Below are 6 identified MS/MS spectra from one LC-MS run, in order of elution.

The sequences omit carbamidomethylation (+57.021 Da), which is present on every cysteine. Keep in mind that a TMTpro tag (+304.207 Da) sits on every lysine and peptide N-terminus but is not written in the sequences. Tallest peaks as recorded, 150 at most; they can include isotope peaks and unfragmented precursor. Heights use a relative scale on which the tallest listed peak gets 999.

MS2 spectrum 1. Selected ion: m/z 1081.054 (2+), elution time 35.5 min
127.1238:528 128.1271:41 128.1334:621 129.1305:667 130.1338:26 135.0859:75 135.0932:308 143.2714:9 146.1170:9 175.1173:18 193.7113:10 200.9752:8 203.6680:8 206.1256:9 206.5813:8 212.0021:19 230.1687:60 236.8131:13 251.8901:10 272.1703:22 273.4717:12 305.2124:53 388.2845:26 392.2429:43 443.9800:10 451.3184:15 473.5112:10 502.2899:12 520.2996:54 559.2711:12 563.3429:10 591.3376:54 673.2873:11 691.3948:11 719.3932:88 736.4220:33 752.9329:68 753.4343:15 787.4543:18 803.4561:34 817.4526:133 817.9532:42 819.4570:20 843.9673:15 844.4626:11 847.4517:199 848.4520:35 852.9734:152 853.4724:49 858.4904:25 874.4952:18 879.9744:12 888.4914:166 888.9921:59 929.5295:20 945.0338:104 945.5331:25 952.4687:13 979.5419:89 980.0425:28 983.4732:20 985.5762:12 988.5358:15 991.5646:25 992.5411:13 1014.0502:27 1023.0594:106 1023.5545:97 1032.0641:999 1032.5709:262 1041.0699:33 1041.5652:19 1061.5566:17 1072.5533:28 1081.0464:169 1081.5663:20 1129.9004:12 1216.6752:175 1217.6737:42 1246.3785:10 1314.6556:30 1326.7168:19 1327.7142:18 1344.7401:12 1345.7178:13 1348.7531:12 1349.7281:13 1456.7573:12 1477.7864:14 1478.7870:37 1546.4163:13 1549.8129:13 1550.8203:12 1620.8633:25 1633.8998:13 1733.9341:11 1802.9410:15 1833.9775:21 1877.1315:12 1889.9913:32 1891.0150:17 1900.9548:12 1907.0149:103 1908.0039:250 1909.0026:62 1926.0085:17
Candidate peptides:
* SQAQQPQKEAALS(ph)S (confidence 0.95)
Calculated mass: 2160.1073 Da | Share of listed intensity explained: 73% | Cleavages seen: 11 of 13
Assigned peaks: 127.1238 is reporter ion; 128.1271 is reporter ion; 128.1334 is reporter ion; 129.1305 is reporter ion; 130.1338 is reporter ion; 305.2124 is intact tag; 392.2429 is b1; 502.2899 is b2-18; 520.2996 is b2; 559.2711 is y6-98; 563.3429 is a3; 591.3376 is b3; 691.3948 is a4; 719.3932 is b4; 752.9329 is b8^2+; 753.4343 is b8^2+ 13C; 787.4543 is int(PQKE); 817.4526 is b9^2+; 817.9532 is b9^2+ 13C; 819.4570 is a5; 843.9673 is b10-18^2+; 844.4626 is b10-18^2+ 13C; 847.4517 is b5; 848.4520 is b5 13C; 852.9734 is b10^2+; 853.4724 is b10^2+ 13C; 858.4904 is int(PQKEA); 879.9744 is b11-17^2+; 888.4914 is b11^2+; 888.9921 is b11^2+ 13C; 929.5295 is int(PQKEAA); 945.0338 is b12^2+; 945.5331 is b12^2+ 13C; 979.5419 is b13-98^2+; 980.0425 is b13-98^2+ 13C; 991.5646 is y7-98; 1032.0641 is parent-98^2+; 1032.5709 is parent-98^2+ 13C; 1072.5533 is b7; 1081.0464 is parent^2+; 1216.6752 is y9-98; 1217.6737 is y9-98 13C; 1314.6556 is y9; 1344.7401 is y10-98; 1633.8998 is b9

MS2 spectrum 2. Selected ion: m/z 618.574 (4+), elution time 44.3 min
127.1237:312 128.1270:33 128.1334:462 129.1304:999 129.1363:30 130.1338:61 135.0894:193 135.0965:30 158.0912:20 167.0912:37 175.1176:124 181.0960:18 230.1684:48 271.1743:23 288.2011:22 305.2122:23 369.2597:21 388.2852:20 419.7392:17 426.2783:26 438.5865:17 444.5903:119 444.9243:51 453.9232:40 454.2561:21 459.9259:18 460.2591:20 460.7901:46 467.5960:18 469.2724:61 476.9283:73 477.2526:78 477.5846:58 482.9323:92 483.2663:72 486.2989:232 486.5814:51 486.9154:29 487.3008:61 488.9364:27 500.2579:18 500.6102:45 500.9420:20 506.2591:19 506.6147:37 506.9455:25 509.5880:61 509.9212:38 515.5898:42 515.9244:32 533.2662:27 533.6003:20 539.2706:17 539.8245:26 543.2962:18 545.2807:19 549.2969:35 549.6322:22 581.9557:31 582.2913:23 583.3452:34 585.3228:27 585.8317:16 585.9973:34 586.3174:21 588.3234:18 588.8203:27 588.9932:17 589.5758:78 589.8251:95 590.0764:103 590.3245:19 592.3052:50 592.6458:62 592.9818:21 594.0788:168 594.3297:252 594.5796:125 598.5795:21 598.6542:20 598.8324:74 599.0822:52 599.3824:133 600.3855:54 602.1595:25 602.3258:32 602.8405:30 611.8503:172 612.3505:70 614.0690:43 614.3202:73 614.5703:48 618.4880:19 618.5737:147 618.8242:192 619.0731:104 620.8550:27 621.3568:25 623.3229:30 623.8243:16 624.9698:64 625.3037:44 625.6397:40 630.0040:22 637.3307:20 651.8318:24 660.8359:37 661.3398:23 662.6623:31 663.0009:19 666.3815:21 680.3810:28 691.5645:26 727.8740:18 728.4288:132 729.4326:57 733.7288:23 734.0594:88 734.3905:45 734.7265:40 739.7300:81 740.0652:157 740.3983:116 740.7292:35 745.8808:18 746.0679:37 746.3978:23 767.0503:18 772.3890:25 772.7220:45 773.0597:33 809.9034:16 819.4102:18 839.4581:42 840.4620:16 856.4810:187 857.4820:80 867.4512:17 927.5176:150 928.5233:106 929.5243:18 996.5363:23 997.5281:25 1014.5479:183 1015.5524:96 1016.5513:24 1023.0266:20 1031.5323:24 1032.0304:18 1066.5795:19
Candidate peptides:
* KNS(ph)TGSGHSAQELPTIR (confidence 0.95)
Calculated mass: 2470.2826 Da | Share of listed intensity explained: 64% | Cleavages seen: 11 of 16
Assigned peaks: 127.1237 is reporter ion; 128.1270 is reporter ion; 128.1334 is reporter ion; 129.1304 is reporter ion; 129.1363 is reporter ion; 130.1338 is reporter ion; 158.0912 is y1-17; 175.1176 is y1; 271.1743 is y2-17; 288.2011 is y2; 305.2122 is intact tag; 369.2597 is b1^2+; 419.7392 is y7-18^2+; 426.2783 is b2^2+; 460.7901 is b3-98^2+; 469.2724 is y4-17; 486.2989 is y4; 486.5814 is b8^3+; 486.9154 is b8^3+ 13C; 487.3008 is y4 13C; 515.5898 is b9^3+; 515.9244 is b9^3+ 13C; 539.2706 is b10^3+; 539.8245 is b5-98^2+; 581.9557 is b11^3+; 582.2913 is b11^3+ 13C; 583.3452 is b6-98^2+; 594.0788 is parent-98^4+; 594.3297 is parent-98^4+ 13C; 594.5796 is parent-98^4+ 13C2; 599.3824 is y5; 600.3855 is y5 13C; 611.8503 is b7-98^2+; 612.3505 is b7-98^2+ 13C; 614.0690 is parent-18^4+; 614.3202 is parent-17^4+; 614.5703 is parent-17^4+ 13C; 618.5737 is parent^4+; 618.8242 is parent^4+ 13C; 619.0731 is parent^4+ 13C2; 623.3229 is b6-18^2+; 623.8243 is b6-18^2+ 13C; 624.9698 is b12^3+; 625.3037 is b12^3+ 13C; 625.6397 is b12^3+ 13C2; 651.8318 is b7-18^2+; 660.8359 is b7^2+; 661.3398 is b7^2+ 13C; 662.6623 is b13^3+; 663.0009 is b13^3+ 13C; 680.3810 is b8-98^2+; 728.4288 is y6; 729.4326 is y6 13C; 839.4581 is y7-17; 840.4620 is y7-17 13C; 856.4810 is y7; 857.4820 is y7 13C; 927.5176 is y8; 928.5233 is y8 13C; 929.5243 is y8 13C2; 996.5363 is y9-18; 997.5281 is y9-17; 1014.5479 is y9; 1015.5524 is y9 13C; 1016.5513 is y9 13C2

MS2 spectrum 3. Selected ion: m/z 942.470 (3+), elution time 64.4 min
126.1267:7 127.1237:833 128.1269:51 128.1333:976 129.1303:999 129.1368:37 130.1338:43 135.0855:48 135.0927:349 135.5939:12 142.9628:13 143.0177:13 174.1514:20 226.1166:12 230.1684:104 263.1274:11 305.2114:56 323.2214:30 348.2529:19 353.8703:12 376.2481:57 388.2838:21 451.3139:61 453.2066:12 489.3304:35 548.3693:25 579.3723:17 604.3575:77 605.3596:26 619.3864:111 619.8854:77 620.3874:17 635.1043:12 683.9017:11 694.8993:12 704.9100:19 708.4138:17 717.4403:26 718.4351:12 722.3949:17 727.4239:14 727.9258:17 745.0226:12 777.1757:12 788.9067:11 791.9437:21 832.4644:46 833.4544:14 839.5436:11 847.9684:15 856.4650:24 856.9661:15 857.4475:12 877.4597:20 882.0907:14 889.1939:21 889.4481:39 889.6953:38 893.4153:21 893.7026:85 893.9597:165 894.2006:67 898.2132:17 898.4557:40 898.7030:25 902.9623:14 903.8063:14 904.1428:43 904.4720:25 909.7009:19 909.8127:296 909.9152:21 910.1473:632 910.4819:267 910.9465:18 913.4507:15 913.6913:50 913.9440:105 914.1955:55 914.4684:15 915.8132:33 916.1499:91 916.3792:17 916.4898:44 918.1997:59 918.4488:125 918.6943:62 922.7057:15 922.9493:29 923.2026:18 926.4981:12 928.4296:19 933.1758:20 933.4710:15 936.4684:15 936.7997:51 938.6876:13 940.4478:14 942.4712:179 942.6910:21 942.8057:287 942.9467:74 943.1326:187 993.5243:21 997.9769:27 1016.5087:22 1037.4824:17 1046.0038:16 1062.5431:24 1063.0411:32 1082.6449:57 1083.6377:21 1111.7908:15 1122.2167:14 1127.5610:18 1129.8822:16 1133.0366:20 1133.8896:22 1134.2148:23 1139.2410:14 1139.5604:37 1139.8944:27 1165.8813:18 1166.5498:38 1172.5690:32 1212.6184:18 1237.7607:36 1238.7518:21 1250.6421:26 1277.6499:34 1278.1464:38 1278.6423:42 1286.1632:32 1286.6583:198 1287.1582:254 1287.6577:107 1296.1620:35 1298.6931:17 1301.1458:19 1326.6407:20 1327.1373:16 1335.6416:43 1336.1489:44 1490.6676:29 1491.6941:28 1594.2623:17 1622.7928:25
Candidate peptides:
* ALDIDS(ph)DEESEPKEQK (confidence 0.99)
Calculated mass: 2824.4201 Da | Share of listed intensity explained: 59% | Cleavages seen: 13 of 15
Assigned peaks: 126.1267 is reporter ion; 127.1237 is reporter ion; 128.1269 is reporter ion; 128.1333 is reporter ion; 129.1303 is reporter ion; 129.1368 is reporter ion; 130.1338 is reporter ion; 305.2114 is intact tag; 348.2529 is a1; 376.2481 is b1; 451.3139 is y1; 489.3304 is b2; 579.3723 is y2; 604.3575 is b3; 605.3596 is b3 13C; 619.3864 is y5^2+; 619.8854 is y5^2+ 13C; 620.3874 is y5^2+ 13C2; 683.9017 is y6^2+; 708.4138 is y3; 717.4403 is b4; 727.4239 is y7^2+; 727.9258 is y7^2+ 13C; 791.9437 is y8^2+; 832.4644 is b5; 856.4650 is y9^2+; 856.9661 is y9^2+ 13C; 909.8127 is parent-98^3+; 910.1473 is parent-98^3+ 13C; 910.4819 is parent-98^3+ 13C2; 936.4684 is parent-18^3+; 936.7997 is parent-17^3+; 942.4712 is parent^3+; 942.8057 is parent^3+ 13C; 943.1326 is parent^3+ 13C2; 1016.5087 is b7-98; 1062.5431 is y13-98^2+; 1063.0411 is y13-98^2+ 13C; 1237.7607 is y5; 1490.6676 is b11-98

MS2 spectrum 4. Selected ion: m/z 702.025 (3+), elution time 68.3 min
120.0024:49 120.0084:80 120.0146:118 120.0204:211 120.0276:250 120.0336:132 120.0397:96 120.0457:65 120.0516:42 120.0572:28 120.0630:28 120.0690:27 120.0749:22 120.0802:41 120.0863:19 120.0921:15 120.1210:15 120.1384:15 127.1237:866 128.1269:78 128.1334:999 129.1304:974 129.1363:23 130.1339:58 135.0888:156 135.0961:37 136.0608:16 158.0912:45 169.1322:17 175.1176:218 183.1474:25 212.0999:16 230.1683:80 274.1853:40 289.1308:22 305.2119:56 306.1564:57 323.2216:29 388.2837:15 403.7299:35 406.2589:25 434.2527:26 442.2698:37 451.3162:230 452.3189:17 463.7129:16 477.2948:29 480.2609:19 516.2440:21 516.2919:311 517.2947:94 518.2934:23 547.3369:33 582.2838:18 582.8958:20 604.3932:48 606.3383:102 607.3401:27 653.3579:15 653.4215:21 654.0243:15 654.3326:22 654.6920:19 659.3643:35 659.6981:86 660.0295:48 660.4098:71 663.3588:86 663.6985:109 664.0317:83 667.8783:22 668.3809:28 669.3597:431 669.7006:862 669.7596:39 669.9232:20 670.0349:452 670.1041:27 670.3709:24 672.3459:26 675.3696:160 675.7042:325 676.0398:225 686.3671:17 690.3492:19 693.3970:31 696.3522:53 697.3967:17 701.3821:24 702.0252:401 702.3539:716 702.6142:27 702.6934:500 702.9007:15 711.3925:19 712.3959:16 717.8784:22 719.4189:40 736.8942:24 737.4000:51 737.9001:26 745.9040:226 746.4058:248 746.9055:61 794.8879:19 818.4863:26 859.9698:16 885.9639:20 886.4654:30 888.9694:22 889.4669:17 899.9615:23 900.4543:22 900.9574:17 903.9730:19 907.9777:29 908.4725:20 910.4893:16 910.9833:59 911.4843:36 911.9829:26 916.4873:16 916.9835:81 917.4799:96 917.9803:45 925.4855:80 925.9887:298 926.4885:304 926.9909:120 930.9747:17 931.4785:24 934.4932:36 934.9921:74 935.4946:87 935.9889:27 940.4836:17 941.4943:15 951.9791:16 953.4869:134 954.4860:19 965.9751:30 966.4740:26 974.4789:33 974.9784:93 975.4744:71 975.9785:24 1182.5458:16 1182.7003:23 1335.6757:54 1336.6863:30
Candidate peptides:
* TAEISSTALRSS(ph)PIMR (confidence 0.95)
Calculated mass: 2103.0720 Da | Share of listed intensity explained: 48% | Cleavages seen: 10 of 15
Assigned peaks: 127.1237 is reporter ion; 128.1269 is reporter ion; 128.1334 is reporter ion; 129.1304 is reporter ion; 129.1363 is reporter ion; 130.1339 is reporter ion; 158.0912 is y1-17; 175.1176 is y1; 289.1308 is y2-17; 305.2119 is intact tag; 306.1564 is y2; 406.2589 is b1; 442.2698 is int(TALR); 463.7129 is y7^2+; 477.2948 is b2; 516.2919 is y4; 517.2947 is y4 13C; 518.2934 is y4 13C2; 606.3383 is b3; 607.3401 is b3 13C; 659.3643 is b10-17^2+; 667.8783 is b10^2+; 668.3809 is b10^2+ 13C; 669.3597 is parent-98^3+; 672.3459 is y6-98; 696.3522 is parent-17^3+; 702.0252 is parent^3+; 702.3539 is parent^3+ 13C; 702.6934 is parent^3+ 13C2; 711.3925 is b11^2+; 719.4189 is b4; 745.9040 is b12-98^2+; 746.4058 is b12-98^2+ 13C; 746.9055 is b12-98^2+ 13C2; 794.8879 is b12^2+; 899.9615 is b14^2+; 916.4873 is b15-98^2+

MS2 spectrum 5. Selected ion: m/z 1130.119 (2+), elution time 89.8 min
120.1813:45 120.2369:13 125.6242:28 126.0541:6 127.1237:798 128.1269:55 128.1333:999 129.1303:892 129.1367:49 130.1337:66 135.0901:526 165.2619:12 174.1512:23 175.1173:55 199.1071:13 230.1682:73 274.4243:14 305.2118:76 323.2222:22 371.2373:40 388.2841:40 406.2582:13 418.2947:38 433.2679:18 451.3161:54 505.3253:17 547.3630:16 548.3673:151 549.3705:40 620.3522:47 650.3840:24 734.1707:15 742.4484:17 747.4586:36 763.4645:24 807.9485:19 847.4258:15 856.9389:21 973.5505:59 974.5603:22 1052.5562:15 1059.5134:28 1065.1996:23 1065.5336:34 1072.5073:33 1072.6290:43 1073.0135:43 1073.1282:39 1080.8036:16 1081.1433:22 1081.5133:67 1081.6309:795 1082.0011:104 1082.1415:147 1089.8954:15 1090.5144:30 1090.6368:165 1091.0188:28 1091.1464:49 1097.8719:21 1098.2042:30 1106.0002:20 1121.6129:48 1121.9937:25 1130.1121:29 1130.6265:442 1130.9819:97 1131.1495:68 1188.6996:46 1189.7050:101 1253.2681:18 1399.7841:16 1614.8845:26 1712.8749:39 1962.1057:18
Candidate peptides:
* TMLLLSRS(ph)PEAQPK (confidence 0.85)
* TMLLLS(ph)RSPEAQPK (confidence 0.15)
These differ only in where the modification sits.
Calculated mass: 2258.2355 Da | Share of listed intensity explained: 48% | Cleavages seen: 7 of 13
Assigned peaks under the best match: 127.1237 is reporter ion; 128.1269 is reporter ion; 128.1333 is reporter ion; 129.1303 is reporter ion; 129.1367 is reporter ion; 130.1337 is reporter ion; 305.2118 is intact tag; 406.2582 is b1; 451.3161 is y1; 548.3673 is y2; 549.3705 is y2 13C; 650.3840 is b3; 747.4586 is y4; 763.4645 is b4; 847.4258 is b12-18^2+; 973.5505 is y6; 974.5603 is y6 13C; 1130.1121 is parent^2+; 1188.6996 is b8-98

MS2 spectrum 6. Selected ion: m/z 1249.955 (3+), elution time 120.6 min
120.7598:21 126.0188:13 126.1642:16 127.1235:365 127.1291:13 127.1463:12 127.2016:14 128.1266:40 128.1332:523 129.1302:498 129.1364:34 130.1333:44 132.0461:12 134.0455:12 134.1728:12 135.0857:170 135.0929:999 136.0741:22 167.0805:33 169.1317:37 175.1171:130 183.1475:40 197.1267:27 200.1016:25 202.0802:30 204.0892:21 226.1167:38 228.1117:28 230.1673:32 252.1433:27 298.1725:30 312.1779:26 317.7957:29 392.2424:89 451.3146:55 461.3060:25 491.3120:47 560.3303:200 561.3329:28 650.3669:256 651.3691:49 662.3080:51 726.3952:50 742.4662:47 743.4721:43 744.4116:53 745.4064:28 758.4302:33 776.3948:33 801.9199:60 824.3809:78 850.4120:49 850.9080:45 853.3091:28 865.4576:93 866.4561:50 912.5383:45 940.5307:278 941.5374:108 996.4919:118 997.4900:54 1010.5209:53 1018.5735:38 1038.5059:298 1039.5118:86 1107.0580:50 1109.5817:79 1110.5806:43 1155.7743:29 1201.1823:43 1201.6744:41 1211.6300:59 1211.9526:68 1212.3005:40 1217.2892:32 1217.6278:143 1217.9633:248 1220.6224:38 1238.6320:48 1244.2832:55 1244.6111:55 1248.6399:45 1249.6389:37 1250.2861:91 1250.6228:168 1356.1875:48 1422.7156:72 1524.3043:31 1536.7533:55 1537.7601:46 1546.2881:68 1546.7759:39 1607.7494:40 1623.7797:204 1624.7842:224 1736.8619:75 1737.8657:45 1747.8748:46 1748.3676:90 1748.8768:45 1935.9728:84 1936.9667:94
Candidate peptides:
* SVS(ph)PSPVPLSSNYIAQISNGQQLMSQPQLHR (confidence 0.95)
Calculated mass: 3746.8776 Da | Share of listed intensity explained: 59% | Cleavages seen: 14 of 30
Assigned peaks: 127.1235 is reporter ion; 127.1291 is reporter ion; 128.1266 is reporter ion; 128.1332 is reporter ion; 129.1302 is reporter ion; 129.1364 is reporter ion; 130.1333 is reporter ion; 136.0741 is imm Y; 169.1317 is int(PV-28); 175.1171 is y1; 197.1267 is int(PV); 200.1016 is int(AQ); 202.0802 is int(SN); 226.1167 is int(QP); 298.1725 is int(PLS); 312.1779 is y2; 392.2424 is b1; 491.3120 is b2; 560.3303 is b3-98; 561.3329 is b3-98 13C; 650.3669 is y5; 651.3691 is y5 13C; 662.3080 is int(PLSSNY); 744.4116 is b5-98; 824.3809 is b5-18; 865.4576 is y7; 866.4561 is y7 13C; 940.5307 is b7-98; 941.5374 is b7-98 13C; 996.4919 is y8; 997.4900 is y8 13C; 1010.5209 is a7; 1038.5059 is b7; 1039.5118 is b7 13C; 1109.5817 is y9; 1110.5806 is y9 13C; 1217.2892 is parent-98^3+; 1220.6224 is y10-17; 1244.2832 is parent-17^3+; 1244.6111 is parent-17^3+ 13C; 1422.7156 is b11; 1536.7533 is b12; 1537.7601 is b12 13C; 1623.7797 is y14; 1624.7842 is y14 13C; 1736.8619 is y15; 1737.8657 is y15 13C; 1935.9728 is y17; 1936.9667 is y17 13C

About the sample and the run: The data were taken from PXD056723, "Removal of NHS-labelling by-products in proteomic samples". The study's record names Homo sapiens and Bos taurus. The study develops a post-labelling treatment to reverse over-labelling of serine, threonine and tyrosine residues by NHS-ester isobaric (TMT) reagents, aiming to improve identification and quantitation. A BSA/casein digest was treated with methanol, ammonium hydroxide, hydroxylamine or methylamine, and TMTpro-labelled Expi293 human cell peptides were quenched with Tris, hydroxylamine or methylamine, then pooled and phospho-enriched to test compatibility with phosphopeptides. Sample conditions: strain: Expi293; material: cell line tryptic peptides; treatment: pooled quench conditions; extract: phosphopeptide enriched (Zr IMAC); pooled channels: Tris, hydroxylamine, methylamine quench. The peptides result from digestion with trypsin. Spectra were acquired by HCD fragmentation; the instrument was Orbitrap Ascend.